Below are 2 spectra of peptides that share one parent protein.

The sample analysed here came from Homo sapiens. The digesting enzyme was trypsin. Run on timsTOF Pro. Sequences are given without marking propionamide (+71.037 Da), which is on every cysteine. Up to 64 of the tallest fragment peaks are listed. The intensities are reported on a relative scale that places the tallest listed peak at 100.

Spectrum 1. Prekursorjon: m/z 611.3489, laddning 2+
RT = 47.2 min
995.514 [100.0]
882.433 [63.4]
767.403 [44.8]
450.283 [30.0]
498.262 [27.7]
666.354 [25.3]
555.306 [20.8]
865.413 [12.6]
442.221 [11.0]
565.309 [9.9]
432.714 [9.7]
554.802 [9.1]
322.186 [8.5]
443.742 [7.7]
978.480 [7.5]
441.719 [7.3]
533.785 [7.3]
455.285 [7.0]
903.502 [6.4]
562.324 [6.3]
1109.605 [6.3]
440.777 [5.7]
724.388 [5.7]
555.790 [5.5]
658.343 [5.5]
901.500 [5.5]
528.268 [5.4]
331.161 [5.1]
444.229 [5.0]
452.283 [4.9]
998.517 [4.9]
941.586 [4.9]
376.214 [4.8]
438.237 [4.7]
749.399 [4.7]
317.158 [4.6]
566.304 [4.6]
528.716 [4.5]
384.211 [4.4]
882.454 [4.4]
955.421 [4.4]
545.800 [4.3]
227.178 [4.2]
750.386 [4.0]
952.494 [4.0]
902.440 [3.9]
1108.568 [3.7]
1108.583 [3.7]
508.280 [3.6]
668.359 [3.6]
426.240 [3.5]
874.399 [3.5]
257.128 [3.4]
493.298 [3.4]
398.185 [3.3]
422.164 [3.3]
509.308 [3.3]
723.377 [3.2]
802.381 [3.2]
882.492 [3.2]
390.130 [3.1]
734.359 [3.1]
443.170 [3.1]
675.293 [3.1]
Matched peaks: y2 at 322.186, y3 at 450.283, y4 at 565.309, y5 at 666.354, y6 at 767.403, y6^2 at 384.211, y7 at 882.433, y7^2 at 441.719, y8 at 995.514, y8^2 at 498.262, y9^2 at 554.802, b2 at 227.178, b4 at 455.285, y6-H2O at 749.399, y6-NH3 at 750.386, y7-NH3 at 865.413, y7-H2O^2 at 432.714, y8-NH3 at 978.480, y9-H2O^2 at 545.800, b8-H2O at 882.492
Leading candidate: LLLDTTDKFR 99%

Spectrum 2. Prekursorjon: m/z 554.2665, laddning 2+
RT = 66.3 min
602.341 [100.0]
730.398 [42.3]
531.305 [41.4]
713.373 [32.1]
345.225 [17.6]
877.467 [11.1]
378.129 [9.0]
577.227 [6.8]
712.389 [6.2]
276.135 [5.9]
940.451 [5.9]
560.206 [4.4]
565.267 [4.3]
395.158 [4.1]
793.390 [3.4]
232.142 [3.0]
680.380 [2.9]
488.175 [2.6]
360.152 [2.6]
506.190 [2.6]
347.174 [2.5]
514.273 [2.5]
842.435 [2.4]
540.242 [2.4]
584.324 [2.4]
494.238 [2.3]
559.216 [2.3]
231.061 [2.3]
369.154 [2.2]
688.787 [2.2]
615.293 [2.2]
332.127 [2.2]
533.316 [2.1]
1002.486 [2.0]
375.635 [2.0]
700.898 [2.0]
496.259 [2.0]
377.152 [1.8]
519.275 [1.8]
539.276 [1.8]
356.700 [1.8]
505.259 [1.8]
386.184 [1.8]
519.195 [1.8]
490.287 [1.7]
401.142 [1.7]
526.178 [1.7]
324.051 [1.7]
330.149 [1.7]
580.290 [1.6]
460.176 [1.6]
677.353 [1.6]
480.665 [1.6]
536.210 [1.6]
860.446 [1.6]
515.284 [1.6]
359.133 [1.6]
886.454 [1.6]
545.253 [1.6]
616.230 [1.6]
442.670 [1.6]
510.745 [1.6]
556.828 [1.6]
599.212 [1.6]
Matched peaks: y2 at 232.142, y3 at 345.225, y4 at 531.305, y5 at 602.341, y6 at 730.398, y7 at 877.467, b2 at 231.061, b3 at 378.129, b4 at 506.190, b5 at 577.227, y4-NH3 at 514.273, y6-NH3 at 713.373, y7-NH3 at 860.446, b4-H2O at 488.175, b5-H2O at 559.216, b5-NH3 at 560.206, prec-H2O^2 at 545.253, int. FQ at 276.135, int. FQA at 347.174, int. QAW at 386.184
Leading candidate: DDFQAWLGR 99%

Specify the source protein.
Spectrin beta chain, non-erythrocytic 2 (SPTBN2, O15020).